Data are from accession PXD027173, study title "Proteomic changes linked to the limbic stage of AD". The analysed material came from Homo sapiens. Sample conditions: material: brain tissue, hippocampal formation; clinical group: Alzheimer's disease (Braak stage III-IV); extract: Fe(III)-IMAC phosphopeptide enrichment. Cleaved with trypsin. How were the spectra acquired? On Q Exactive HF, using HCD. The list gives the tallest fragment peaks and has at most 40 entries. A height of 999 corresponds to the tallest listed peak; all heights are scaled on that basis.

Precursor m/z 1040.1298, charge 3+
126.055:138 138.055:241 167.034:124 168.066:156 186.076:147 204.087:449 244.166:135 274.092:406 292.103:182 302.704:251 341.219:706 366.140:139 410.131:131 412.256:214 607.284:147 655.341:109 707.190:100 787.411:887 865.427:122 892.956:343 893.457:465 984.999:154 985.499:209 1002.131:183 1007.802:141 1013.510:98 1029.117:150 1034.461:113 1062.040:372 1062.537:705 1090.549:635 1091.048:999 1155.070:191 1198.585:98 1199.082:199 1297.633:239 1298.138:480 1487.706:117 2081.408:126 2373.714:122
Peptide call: QNS(ph)DPTSEGPGPSPNPPAWVRPDNEAPPK [probable]
Elemental formula: C131H197N38O49P; Share of listed intensity explained: 67%; Bonds covered: 13 of 28; Taxon: Homo sapiens; Neutral mass: 3117.368 Da
Interpreted peaks: 244.17 is y2; 341.22 is y3; 412.26 is y4; 655.34 is y6; 787.41 is y14++; 892.96 is y16++; 985.00 is y18++; 1013.51 is y19++; 1062.04 is y20++; 1090.55 is y21++; 1155.07 is y22++; 1198.59 is y23++; 1297.63 is y25++; 1034.46 is parent-NH3+++; 893.46 is y16++ isotope; 985.50 is y18++ isotope; 1062.54 is y20++ isotope; 1091.05 is y21++ isotope; 1199.08 is y23++ isotope; 1298.14 is y25++ isotope